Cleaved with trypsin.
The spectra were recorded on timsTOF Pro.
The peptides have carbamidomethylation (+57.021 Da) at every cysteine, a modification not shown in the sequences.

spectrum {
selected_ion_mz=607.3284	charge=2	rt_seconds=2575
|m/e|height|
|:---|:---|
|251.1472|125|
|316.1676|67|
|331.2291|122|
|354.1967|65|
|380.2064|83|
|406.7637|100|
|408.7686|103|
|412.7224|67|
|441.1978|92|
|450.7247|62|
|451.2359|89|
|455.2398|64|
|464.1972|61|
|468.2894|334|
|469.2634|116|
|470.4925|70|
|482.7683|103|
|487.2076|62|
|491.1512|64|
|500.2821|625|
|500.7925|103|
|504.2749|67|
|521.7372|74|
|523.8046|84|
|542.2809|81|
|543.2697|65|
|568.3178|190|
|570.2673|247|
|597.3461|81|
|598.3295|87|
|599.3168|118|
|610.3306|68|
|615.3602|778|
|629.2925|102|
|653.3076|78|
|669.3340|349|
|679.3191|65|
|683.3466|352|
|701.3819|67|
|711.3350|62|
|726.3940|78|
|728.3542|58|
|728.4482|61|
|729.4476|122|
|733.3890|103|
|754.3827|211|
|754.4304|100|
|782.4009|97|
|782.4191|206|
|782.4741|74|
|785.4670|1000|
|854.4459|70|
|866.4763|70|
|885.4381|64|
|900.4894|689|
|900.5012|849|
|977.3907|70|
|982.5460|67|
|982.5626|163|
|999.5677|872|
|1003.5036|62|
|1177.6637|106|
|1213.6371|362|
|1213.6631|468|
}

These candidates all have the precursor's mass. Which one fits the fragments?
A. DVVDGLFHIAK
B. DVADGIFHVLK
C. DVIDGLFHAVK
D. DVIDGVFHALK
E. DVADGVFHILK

Result: A, DVVDGLFHIAK. Matching the b and y ions to the spectrum gives 8 for A, 2 for B, 2 for C, 5 for D and 2 for E.

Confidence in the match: very high, 99%
Peak assignments:
251.1472,int(HI)
331.2291,y3
455.2398,int(GLFH)
468.2894,y4
500.2821,y9²⁺
598.3295,precursor-H2O²⁺
615.3602,y5
728.3542,b7-H2O
728.4482,y6
785.4670,y7
900.4894,y8
982.5460,y9-NH3
999.5677,y9